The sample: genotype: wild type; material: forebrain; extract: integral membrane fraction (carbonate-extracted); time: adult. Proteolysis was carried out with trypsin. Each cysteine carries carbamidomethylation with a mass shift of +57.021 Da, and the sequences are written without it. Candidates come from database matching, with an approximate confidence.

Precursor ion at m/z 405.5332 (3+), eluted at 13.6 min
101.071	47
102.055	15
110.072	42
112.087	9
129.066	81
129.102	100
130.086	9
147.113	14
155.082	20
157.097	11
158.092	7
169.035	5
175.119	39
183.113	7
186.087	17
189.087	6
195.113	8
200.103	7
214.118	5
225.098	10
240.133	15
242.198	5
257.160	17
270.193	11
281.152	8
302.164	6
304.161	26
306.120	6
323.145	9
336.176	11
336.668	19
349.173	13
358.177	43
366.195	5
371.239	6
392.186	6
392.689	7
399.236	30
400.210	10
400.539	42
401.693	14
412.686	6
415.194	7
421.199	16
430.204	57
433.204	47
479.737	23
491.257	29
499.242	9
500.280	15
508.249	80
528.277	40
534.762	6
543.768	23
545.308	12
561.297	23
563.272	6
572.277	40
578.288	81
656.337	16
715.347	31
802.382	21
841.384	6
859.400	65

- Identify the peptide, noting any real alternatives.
  AGAGVGSHSSTQR
ID confidence: 99%

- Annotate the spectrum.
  {"int. GV-28": 129.102, "b2": 129.066, "y5": 578.288, "y10^2+": 508.249, "y8": 859.400, "y8^2+": 430.204, "a2": 101.071, "y6^2+": 358.177, "Imm-H": 110.072, "y12^2+": 572.277, "y1": 175.119, "y6": 715.347, "y4": 491.257, "y9^2+": 479.737, "y11^2+": 543.768, "y7": 802.382, "int. GAG": 186.087, "y8-18^2+": 421.199, "y7^2+": 401.693, "y6-18^2+": 349.173, "int. GV": 157.097, "int. SH": 225.098, "y10-18^2+": 499.242, "Imm-R-17": 112.087, "y1-17": 158.092, "b3": 200.103, "y7-18^2+": 392.689, "y12-18^2+": 563.272, "y11-18^2+": 534.762, "int. ST": 189.087, "y8-18": 841.384, "int. GVG": 214.118}
Likely co-fragmented peptide: RIEEQKEER (3+), giving b2 270.193, y2 304.161, b3 399.236, y3 433.204, b4 528.277, y4 561.297, b5 656.337